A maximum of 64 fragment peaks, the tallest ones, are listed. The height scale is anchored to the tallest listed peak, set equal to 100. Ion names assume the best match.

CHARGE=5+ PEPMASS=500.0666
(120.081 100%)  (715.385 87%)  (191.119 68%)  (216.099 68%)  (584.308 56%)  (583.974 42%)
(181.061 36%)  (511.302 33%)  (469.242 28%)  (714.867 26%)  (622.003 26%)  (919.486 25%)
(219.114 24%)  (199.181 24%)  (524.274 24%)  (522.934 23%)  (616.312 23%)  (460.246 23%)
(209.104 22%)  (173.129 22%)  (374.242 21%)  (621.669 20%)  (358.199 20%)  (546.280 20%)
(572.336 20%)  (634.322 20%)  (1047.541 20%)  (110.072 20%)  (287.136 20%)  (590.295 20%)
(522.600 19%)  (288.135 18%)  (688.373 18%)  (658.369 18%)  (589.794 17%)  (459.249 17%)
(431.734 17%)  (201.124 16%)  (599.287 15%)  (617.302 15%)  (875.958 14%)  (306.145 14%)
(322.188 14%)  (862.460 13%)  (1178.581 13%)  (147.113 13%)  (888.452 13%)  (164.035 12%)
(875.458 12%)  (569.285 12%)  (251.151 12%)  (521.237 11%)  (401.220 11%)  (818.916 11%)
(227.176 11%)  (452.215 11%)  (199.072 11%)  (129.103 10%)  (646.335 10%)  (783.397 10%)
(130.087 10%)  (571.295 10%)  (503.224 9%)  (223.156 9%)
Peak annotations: y(1) +K = 147.11; y(3) +NI = 374.24; y(4) +H = 511.30; y(5) +F = 658.37; y(6) +G = 715.39; y(6)++ = 358.20; y(7) +F = 862.46; y(7)++ = 431.73; y(8) +G = 919.49; y(8)++ = 460.25; y(10) +GA = 1047.54; y(10)++ = 524.27; y(11) +M = 1178.58; y(11)++ = 589.79; y(12)++ +I = 646.34; y(13)++ +H = 714.87; y(14)++ +H = 783.40; y(14)+++ = 522.60; y(15)++ +A = 818.92; y(15)+++ = 546.28; y(16)++ +L = 875.46; y(16)+++ = 583.97; y(17)+++ +I = 621.67; y(19)+++ +SL = 688.37; b(2) +SQ = 216.10; b(3) +A = 287.14; b(5) +FS = 521.24; b(6) +L = 634.32; y(1)-H2O = 129.10; y(1)-NH3 = 130.09; b(2)-NH3 = 199.07; b(5)-H2O = 503.22; b(6)-H2O = 616.31; int. SL-CO = 173.13; int. AF-CO = 191.12; int. LI-CO = 199.18; int. SL = 201.12; int. AH = 209.10; int. AF = 219.11; int. HI-CO = 223.16; int. LI = 227.18; int. HI = 251.15; int. AFS-H2O = 288.14; int. AFS = 306.15; int. LAH = 322.19; int. LAHH = 459.25; imm(H) = 110.07; imm(F) = 120.08; y(14)+++ M+1 = 522.93; y(16)+++ M+1 = 584.31; y(11)++ M+1 = 590.30; y(17)+++ M+1 = 622.00; y(16)++ M+1 = 875.96
Interpretation: SQAFSLILAHHIMGAGFGFHNIK
Match probability: 99%
Modified residues: none | Formula: C116H174N32O28S | Precursor error: +2.8 ppm | Share of listed intensity explained: 87% | From protein: Toll-like receptor 5 (TLR5, O60602) | Position in protein: 253-275 | Organism: Homo sapiens | Observed mass: 2495.297 Da

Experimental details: The sample was obtained from Homo sapiens. Digestion of the proteins employed trypsin. The spectra were recorded with HCD fragmentation.